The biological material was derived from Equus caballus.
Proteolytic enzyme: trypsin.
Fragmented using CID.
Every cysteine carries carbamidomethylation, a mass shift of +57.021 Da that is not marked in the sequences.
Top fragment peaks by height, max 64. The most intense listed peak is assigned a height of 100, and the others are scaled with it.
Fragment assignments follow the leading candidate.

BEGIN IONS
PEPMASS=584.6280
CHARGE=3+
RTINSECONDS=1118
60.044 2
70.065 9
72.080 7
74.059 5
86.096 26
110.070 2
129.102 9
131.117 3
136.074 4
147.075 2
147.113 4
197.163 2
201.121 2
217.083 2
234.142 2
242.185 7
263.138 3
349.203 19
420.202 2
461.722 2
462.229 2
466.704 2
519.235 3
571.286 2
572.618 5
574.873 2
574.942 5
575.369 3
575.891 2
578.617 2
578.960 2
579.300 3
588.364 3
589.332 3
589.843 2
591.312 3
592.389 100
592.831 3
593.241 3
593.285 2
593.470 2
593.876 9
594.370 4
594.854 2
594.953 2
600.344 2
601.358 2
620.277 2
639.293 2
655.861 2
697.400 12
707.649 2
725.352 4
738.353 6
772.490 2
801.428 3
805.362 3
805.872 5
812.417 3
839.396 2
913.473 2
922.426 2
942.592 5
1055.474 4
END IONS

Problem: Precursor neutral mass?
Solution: 1750.862 Da, obtained as 3 × (m/z − 1.00728).

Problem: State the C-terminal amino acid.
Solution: Lysine, symbol K.

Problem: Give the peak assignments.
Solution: Imm-P = 70.065 | Imm-V = 72.080 | y1 2+ = 74.059 | Imm-L/I = 86.096 | Imm-H = 110.070 | y1-H2O = 129.102 | y1 = 147.113 | y6 2+ = 349.203 | b7 2+ = 420.202 | b8-H2O 2+ = 461.722 | b9-H2O 2+ = 519.235 | precursor-H2O 3+ = 578.617 | precursor-NH3 3+ = 578.960 | precursor-NH3 3+ isotope = 579.300 | y5 = 600.344 | b5 = 639.293 | y6 = 697.400 | b6 = 738.353 | y7 = 812.417 | b7 = 839.396 | y8 = 913.473 | b8-H2O = 922.426 | b9 = 1055.474

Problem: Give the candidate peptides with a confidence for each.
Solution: FEHPQVTTDPPGLWK [99%]